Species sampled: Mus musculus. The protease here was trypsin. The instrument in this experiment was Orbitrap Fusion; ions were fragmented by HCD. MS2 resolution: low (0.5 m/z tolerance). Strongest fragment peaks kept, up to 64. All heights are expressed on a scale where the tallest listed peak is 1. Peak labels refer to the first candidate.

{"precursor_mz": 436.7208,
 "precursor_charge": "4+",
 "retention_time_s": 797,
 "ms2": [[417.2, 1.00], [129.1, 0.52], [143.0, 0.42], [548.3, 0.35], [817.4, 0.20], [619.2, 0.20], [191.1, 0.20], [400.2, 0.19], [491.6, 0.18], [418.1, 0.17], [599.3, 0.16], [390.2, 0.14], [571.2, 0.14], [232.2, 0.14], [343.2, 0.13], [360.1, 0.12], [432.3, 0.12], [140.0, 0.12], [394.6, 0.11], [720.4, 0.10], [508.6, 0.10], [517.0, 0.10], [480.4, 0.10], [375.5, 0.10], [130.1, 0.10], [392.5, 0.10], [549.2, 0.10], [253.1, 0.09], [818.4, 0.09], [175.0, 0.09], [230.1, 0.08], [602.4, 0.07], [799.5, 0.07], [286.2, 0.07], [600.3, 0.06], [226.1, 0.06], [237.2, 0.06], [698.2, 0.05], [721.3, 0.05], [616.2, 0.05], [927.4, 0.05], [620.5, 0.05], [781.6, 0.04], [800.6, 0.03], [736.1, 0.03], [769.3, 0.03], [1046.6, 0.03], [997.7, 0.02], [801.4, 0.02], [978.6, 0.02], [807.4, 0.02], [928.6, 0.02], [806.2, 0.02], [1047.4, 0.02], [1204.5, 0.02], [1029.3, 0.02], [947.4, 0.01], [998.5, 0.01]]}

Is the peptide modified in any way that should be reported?
No.

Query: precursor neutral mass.
Using (m/z − 1.00728) × 4, the mass is 1742.854 Da.

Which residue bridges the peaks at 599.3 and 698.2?
Measured gap 98.9 versus residue mass 99.1: a match to valine (V).

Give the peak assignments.
175.0  y1 +R
232.2  y2 +G
360.1  y3 +Q
417.2  y4 +G
548.3  y5 +M
619.2  y6 +A
720.4  y7 +T
817.4  y8 +P
1046.6  y10 +TK
599.3  b5
698.2  b6 +V
927.4  b8 +TK
343.2  y3-NH3
602.4  y6-NH3
191.1  a2
571.2  a5
432.3  parent-H2O⁴⁺
418.1  y4 isotope
549.2  y5 isotope
600.3  b5 isotope
721.3  y7 isotope
818.4  y8 isotope
928.6  b8 isotope
1047.4  y10 isotope

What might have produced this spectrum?
SMKDHVTKPTAMGQGR
How sure: 0.99

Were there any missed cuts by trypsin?
1 found, after K3.

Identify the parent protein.
Protein FAM131B (Fam131b, Q3TY60), residues 66 to 81.

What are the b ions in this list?
b5, b6 and b8.

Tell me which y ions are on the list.
y1, y2, y3, y4, y5, y6, y7, y8 and y10.